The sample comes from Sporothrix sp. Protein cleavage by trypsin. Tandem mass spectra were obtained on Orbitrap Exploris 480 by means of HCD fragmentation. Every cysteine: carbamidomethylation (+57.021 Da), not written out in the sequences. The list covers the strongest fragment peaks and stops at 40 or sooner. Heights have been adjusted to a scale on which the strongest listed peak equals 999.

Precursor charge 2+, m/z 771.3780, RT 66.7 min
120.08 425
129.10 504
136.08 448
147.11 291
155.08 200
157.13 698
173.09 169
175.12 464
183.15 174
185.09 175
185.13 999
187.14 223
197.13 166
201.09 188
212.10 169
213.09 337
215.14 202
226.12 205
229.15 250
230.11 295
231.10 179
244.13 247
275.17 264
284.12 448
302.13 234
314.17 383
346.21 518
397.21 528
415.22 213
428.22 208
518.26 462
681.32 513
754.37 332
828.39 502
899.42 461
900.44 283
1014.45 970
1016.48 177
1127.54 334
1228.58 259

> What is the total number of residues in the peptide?
The peptide is 15 residues long.

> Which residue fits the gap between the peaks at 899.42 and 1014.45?
It works out to 115.03, which fits aspartate (D) (residue mass 115.03).

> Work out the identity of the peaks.
147.11	y1
275.17	y3
346.21	y4
518.26	y6
681.32	y7
828.39	y8
899.42	y9
1014.45	y10
1127.54	y11
1228.58	y12
185.13	b2
314.17	b3
415.22	b4
129.10	y1-H2O
397.21	b4-H2O
157.13	a2
173.09	AE-CO internal
187.14	TI-CO internal
197.13	TI-H2O internal
201.09	AE internal
213.09	ET-H2O internal
215.14	TI internal
231.10	ET internal
284.12	AET-H2O internal
302.13	AET internal
120.08	immonium F
136.08	immonium Y

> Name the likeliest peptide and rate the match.
1. IAETIDAFYGDAGAK [confident, 99%]

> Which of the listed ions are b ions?
b2, b3 and b4.

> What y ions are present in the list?
y1, y3, y4, y6, y7, y8, y9, y10, y11 and y12.

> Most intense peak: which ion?
What appears at m/z 185.13 is b2, namely the first 2 residues (IA), charge 1+.